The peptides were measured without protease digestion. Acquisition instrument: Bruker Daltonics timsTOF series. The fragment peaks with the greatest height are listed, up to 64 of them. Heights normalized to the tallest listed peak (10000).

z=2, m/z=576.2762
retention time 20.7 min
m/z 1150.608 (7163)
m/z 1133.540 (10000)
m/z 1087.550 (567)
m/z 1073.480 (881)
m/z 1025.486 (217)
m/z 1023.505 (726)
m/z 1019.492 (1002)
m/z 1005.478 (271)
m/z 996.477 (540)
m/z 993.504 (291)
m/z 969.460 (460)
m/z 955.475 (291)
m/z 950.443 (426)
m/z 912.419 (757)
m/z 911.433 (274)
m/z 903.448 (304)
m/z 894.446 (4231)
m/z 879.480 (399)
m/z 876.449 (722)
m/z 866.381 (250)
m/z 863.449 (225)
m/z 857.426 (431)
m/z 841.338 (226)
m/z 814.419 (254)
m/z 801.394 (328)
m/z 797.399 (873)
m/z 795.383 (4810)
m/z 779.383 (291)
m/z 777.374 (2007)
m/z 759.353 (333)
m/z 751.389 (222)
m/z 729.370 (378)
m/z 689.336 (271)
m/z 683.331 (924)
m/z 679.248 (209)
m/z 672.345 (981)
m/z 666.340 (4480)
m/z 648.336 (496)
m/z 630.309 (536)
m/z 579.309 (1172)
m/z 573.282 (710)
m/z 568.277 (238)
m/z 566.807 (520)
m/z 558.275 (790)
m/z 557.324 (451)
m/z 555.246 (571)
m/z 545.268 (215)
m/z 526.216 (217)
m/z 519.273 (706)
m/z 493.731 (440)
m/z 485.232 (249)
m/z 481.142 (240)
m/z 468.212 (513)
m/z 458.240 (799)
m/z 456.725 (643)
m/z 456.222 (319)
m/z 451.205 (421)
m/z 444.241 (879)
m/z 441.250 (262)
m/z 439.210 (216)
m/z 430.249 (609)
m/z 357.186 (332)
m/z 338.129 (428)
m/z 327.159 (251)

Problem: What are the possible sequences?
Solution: QEVESKIDGF
Confidence in the match: 99%
Runners-up: none close

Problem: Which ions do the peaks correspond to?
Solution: 338.129: y3 +DGF | 451.205: y4 +I | 579.309: y5 +K | 666.340: y6 +S | 795.383: y7 +E | 894.446: y8 +V | 1023.505: y9 +E | 814.419: b7 | 493.731: b9++ +DG | 648.336: y6-H2O | 777.374: y7-H2O | 876.449: y8-H2O | 439.210: y8-NH3++ | 1005.478: y9-H2O | 468.212: b4-H2O | 555.246: b5-H2O | 683.331: b6-H2O | 797.399: b7-NH3 | 911.433: b8-H2O | 912.419: b8-NH3 | 456.222: b8-H2O++ | 456.725: b8-NH3++ | 969.460: b9-NH3 | 485.232: b9-NH3++ | 444.241: VESK internal

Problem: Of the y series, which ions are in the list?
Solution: y3, y4, y5, y6, y7, y8 and y9.

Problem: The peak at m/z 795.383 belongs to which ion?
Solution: The signal at m/z 795.383 is annotated y7: the last 7 residues (ESKIDGF), charge 1+.

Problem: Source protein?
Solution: Sorting nexin-18 (SNX18, Q96RF0), residues 422 to 431.

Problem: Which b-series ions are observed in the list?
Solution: b7 and b9.